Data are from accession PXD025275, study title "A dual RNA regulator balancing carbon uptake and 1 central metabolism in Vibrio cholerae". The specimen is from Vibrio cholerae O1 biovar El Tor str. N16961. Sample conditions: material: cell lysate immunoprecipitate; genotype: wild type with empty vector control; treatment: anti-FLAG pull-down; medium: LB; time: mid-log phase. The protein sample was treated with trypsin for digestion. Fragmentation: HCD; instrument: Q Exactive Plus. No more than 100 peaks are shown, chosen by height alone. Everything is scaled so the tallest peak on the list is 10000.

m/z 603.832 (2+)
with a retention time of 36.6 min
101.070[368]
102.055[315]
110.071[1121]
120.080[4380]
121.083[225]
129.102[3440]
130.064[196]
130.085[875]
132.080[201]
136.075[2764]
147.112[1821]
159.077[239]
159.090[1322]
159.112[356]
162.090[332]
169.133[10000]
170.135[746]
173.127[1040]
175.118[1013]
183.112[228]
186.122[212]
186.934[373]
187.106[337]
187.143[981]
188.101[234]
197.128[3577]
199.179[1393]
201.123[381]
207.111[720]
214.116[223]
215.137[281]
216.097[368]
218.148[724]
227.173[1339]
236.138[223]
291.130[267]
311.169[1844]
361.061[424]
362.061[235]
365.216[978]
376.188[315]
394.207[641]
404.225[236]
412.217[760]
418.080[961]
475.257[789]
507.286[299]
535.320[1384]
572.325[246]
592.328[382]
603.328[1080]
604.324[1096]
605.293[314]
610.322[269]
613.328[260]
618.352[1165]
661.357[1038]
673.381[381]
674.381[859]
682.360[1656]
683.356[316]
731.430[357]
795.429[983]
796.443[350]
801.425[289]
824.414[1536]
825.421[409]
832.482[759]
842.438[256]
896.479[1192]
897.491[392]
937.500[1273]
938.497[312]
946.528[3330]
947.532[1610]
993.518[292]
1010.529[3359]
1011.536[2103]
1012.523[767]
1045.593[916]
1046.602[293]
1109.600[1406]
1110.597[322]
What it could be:
1. PVNTIM(+15.99)GLFAK: 99%
Chemical formula: C55H91N13O15S
Calculated mass: 1205.6478 Da
Bond coverage: 9 of 10
From protein: Phosphate transport regulator (VC_2441, Q9KPD1)
Position in protein: 4-14
Taxon: Vibrio cholerae
Precursor neutral mass: 1205.649 Da
Peaks accounted for:
147.112	y1
218.148	y2
365.216	y3
535.320	y5
682.360	y6
795.429	y7
896.479	y8
1010.529	y9
1109.600	y10
197.128	b2
311.169	b3
412.217	b4
842.438	b8
129.102	y1-18
130.085	y1-17
201.123	y2-17
618.352	y6-64
832.482	y8-64
946.528	y9-64
1045.593	y10-64
394.207	b4-18
507.286	b5-18
169.133	a2
186.122	internal VN-28
187.143	internal TI-28
188.101	internal NT-28
214.116	internal VN
215.137	internal TI
216.097	internal NT
120.080	imm(F)
121.083	imm(F) iso1
170.135	a2 iso1
947.532	y9-64 iso1
1011.536	y9 iso1
1046.602	y10-64 iso1
1110.597	y10 iso1